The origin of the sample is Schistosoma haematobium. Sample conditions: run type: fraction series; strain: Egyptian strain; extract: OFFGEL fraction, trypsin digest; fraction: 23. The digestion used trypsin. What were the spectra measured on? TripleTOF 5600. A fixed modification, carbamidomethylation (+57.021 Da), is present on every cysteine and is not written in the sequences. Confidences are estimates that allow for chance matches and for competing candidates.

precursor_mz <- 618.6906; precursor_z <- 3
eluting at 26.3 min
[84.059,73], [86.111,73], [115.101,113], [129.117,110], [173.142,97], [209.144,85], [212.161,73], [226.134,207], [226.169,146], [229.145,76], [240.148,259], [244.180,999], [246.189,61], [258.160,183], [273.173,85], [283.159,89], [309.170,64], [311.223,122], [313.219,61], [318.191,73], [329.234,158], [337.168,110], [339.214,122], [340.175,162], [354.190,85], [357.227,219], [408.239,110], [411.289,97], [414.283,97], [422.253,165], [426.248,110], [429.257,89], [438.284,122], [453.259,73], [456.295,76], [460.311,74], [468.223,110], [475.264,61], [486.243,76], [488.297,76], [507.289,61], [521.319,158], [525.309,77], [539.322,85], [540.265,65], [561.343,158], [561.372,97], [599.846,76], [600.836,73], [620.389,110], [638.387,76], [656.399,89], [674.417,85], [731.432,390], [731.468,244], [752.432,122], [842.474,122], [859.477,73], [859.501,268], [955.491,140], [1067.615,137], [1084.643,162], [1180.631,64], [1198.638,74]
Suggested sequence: VGTVVSIGGPQQGIFGIPK (prob. 99%)
Theoretical neutral mass: 1853.0411 Da; Error: +4.8 ppm; Explained intensity: 31%; Bonds covered: 9 of 18; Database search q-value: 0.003; Neutral mass: 1853.050 Da; Order taken from the database: V1-V4, S6-I7, P10-Q11, G16-K19
Ion assignments:
* 339.21 = b4-H2O+
* 357.23 = b4+
* 414.28 = y4+
* 438.28 = b5-H2O+
* 456.30 = b5+
* 525.31 = b6-H2O+
* 561.34 = y5+
* 599.85 = y12++
* 638.39 = b7-H2O+
* 656.40 = b7+
* 674.42 = y6+
* 731.43 = y7+
* 752.43 = b9-H2O+
* 842.47 = y8-NH3+
* 859.50 = y8+
* 1067.62 = y10-NH3+
* 1084.64 = y10+
* 1180.63 = b13+
* 1198.64 = y12+